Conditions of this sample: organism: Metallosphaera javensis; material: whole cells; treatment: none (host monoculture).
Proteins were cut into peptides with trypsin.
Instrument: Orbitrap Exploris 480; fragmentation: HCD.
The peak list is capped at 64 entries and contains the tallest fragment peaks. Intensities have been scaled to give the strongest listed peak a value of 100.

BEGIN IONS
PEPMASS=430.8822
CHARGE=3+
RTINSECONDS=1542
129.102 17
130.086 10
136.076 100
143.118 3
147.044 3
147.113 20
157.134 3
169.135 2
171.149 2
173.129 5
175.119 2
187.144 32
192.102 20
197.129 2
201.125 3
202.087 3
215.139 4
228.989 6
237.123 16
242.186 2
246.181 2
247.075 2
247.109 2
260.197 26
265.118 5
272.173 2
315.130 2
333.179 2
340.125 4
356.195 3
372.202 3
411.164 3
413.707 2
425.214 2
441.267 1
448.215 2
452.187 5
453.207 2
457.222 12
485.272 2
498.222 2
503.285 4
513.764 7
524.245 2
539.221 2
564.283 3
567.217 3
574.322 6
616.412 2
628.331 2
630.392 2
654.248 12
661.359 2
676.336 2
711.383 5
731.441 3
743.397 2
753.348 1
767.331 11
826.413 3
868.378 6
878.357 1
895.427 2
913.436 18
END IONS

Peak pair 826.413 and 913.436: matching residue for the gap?
Spacing 87.023 -> serine (S), residue mass 87.032.

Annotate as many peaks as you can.
136.076 is immonium Y, 187.144 is int TI-CO, 260.197 is y2, 147.113 is y1, 913.436 is y8, 129.102 is y1-H2O, 237.123 is a2, 457.222 is y8^2, 130.086 is y1-NH3, 513.764 is y9^2, 574.322 is y5, 265.118 is b2, 452.187 is int DHAQ, 711.383 is y6, 173.129 is int IS-CO, 215.139 is int TI, 340.125 is int SDH, 503.285 is y4, 356.195 is y6^2, 201.125 is int IS, 411.164 is int SDHA, 826.413 is y7, 564.283 is y10^2, 413.707 is y7^2, 242.186 is y2-H2O, 247.109 is b2-H2O, 448.215 is y8-H2O^2, 315.130 is int AQD, 197.129 is int TI-H2O, 895.427 is y8-H2O, 485.272 is y4-H2O, 453.207 is int ISDH, 425.214 is precursor-NH3^3

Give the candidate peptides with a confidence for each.
YTISDHAQDLK
How sure: almost certain
Not ruled out: none

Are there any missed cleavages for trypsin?
None.

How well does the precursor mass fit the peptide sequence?
The mass error is -0.3 ppm, as the calculated m/z is 430.8823.

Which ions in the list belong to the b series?
b2.